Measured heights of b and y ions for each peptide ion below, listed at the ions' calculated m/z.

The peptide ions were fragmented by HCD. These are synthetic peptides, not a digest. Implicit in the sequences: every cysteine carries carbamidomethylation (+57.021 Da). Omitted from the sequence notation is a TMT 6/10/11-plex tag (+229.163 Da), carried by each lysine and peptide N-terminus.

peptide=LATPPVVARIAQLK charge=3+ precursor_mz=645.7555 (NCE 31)
343.254 33 b1
376.276 33 y1
414.291 33 b2
515.339 50 b3
567.863 17 b9 2+
617.418 17 y3
624.406 17 b10 2+
688.456 17 y4
710.964 100 y11 2+
761.488 33 y12 2+
797.006 83 y13 2+
801.540 17 y5
808.513 17 b6

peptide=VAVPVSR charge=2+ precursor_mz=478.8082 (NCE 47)
175.119 66 y1
262.151 11 y2
329.239 40 b1
361.219 2 y3
400.276 100 b2
458.272 27 y4
499.344 85 b3
557.341 4 y5
596.397 1 b4
628.378 9 y6
695.465 1 b5

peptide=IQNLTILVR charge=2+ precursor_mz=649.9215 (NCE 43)
175.119 100 y1
274.187 11 y2
343.254 36 b1
387.271 9 y3
471.313 19 b2
500.355 6 y4
585.356 28 b3
601.403 5 y5
698.440 15 b4
714.487 4 y6
799.488 29 b5
828.530 6 y7
912.572 12 b6
956.589 14 y8
1025.656 5 b7
1124.724 3 b8